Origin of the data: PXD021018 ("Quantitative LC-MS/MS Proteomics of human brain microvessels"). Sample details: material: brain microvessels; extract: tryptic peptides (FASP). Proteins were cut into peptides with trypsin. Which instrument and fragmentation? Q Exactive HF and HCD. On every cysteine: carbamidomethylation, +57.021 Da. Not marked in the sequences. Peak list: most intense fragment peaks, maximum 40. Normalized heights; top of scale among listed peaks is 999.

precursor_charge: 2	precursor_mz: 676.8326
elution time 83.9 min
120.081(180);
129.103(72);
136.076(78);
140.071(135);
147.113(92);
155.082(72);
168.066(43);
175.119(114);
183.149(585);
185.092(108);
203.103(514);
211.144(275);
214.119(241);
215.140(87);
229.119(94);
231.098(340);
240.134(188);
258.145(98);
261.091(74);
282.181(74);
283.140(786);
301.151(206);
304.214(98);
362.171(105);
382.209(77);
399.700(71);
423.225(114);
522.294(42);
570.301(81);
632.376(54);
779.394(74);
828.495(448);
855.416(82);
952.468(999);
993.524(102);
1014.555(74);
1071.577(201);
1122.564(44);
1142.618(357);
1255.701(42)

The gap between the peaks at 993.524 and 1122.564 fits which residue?
The spacing of 129.040 matches glutamate (E), whose residue mass is 129.043.

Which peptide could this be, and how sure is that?
1. TEETLQEVFEK 99%

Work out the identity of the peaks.
120.081 = imm. F, 129.103 = y1-H2O, 147.113 = y1, 203.103 = a2, 231.098 = b2, 258.145 = y2-H2O, 423.225 = y3, 522.294 = y4, 779.394 = y6, 993.524 = y8, 1122.564 = y9

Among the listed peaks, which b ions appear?
b2.

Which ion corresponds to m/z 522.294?
Ion y4 is the peak at m/z 522.294: the last 4 residues (VFEK), charge 1+.

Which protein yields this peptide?
Nucleolin (NCL, P19338), residues 498 to 508.

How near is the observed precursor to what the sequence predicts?
A theoretical m/z of 676.8326 puts the error at -0.1 ppm.